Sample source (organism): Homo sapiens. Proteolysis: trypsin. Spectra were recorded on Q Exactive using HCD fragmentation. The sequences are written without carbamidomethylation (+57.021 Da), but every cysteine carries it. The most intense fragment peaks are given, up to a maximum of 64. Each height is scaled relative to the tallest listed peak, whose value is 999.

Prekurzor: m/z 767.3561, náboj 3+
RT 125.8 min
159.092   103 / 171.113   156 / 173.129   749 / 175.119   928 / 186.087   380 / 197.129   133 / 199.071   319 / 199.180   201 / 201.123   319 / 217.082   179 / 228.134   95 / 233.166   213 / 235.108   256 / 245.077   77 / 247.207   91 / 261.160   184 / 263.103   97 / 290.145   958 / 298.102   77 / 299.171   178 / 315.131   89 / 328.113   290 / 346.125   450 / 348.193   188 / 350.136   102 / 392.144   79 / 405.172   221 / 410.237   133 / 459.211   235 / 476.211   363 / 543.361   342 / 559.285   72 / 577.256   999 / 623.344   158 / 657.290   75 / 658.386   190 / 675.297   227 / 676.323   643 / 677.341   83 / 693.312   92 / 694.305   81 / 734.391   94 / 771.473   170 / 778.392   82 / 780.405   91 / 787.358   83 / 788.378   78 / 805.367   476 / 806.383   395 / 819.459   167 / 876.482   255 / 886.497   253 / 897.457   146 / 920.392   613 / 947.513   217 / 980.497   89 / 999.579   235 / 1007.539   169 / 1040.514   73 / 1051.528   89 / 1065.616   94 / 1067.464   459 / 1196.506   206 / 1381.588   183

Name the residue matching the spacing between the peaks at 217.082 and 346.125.
The observed gap, 129.043, agrees with the residue mass of glutamate (E), 129.043.

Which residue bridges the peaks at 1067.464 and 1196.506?
With a residue mass of 129.043, glutamate (E) matches the gap of 129.042.

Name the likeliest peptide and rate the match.
N(deam)TEISFILGQEFDEVTADDR
Reliability: near certain, 98%

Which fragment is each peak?
171.113 [int. LG]; 173.129 [int. IS-CO]; 175.119 [y1+]; 186.087 [int. GQ]; 199.071 [b2-H2O+]; 201.123 [int. IS]; 217.082 [b2+]; 233.166 [int. FI-CO]; 235.108 [int. SF]; 245.077 [int. DE]; 261.160 [int. FI]; 263.103 [int. FD]; 290.145 [y2+]; 299.171 [int. LGQ]; 315.131 [int. GQE]; 328.113 [b3-H2O+]; 346.125 [b3+]; 348.193 [int. ISF]; 392.144 [int. EFD]; 405.172 [y3+]; 459.211 [b4+]; 476.211 [y4+]; 577.256 [y5+]; 675.297 [b6-H2O+]; 676.323 [y6+]; 693.312 [b6+]; 787.358 [y7-H2O+]; 788.378 [b7-H2O+]; 805.367 [y7+]; 806.383 [b7+]; 920.392 [y8+]; 1067.464 [y9+]; 1196.506 [y10+]; 1381.588 [y12+]

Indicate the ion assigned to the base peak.
The m/z 577.256 peak is y5+, meaning the last 5 residues (TADDR), charge 1+.

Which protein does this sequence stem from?
Fatty acid-binding protein, adipocyte (FABP4, P15090), residues 60 to 79.